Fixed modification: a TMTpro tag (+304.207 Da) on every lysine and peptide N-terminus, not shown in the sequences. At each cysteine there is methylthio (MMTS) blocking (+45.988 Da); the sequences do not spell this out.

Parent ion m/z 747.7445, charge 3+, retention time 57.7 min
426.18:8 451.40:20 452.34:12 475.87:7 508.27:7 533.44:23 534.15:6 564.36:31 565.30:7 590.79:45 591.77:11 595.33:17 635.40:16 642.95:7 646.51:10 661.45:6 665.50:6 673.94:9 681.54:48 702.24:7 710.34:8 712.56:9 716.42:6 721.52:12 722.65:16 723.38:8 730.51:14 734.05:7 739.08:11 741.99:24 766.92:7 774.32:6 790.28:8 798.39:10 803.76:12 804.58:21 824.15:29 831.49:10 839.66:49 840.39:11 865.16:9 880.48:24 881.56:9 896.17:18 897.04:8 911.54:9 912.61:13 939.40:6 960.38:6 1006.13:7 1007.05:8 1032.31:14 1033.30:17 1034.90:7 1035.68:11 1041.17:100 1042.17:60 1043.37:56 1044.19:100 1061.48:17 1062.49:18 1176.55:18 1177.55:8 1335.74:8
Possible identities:
- NKVDDCNYAIK [99%]
Mods: only the fixed ones | Elemental formula: C79[13C]21H164N18[15N]6O28S2 | Calculated monoisotopic mass: 2240.2115 Da | Error: +0.1 ppm | Share of listed intensity explained: 32% | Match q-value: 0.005 | Protein: Eukaryotic translation initiation factor 2-alpha kinase 3 (EIF2AK3, Q9NZJ5) | Position in protein: 612-622 | Species: Homo sapiens | Measured neutral mass: 2240.212 Da | Order taken from the database: N1-K2
Peaks accounted for:
b2^2: 426.18
y1: 451.40
b3^2: 475.87
b4^2: 533.44
y2: 564.36
y2 13C: 565.30
b5^2: 590.79
y3: 635.40
y8^2: 646.51
b6^2: 665.50
b7^2: 722.65
precursor-H2O^3: 741.99
y4: 798.39
b8^2: 803.76
b9^2: 839.66
b10^2: 896.17
y5: 912.61
y6: 1061.48
y7: 1176.55
y7 13C: 1177.55

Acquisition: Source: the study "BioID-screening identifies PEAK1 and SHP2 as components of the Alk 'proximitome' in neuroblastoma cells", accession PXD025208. Taxonomy: Homo sapiens. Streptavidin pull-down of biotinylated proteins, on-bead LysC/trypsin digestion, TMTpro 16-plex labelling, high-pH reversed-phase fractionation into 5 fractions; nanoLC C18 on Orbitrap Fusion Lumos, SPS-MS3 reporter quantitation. Conditions of this sample: strain: neuroblastoma cell line expressing inducible ALK-BirA*; material: cells; extract: streptavidin pull-down of biotinylated proteins. Proteolysis: trypsin. Mass spectrometer: Orbitrap Fusion Lumos. Fragmentation method: CID. Fragment tolerance: 0.5 m/z.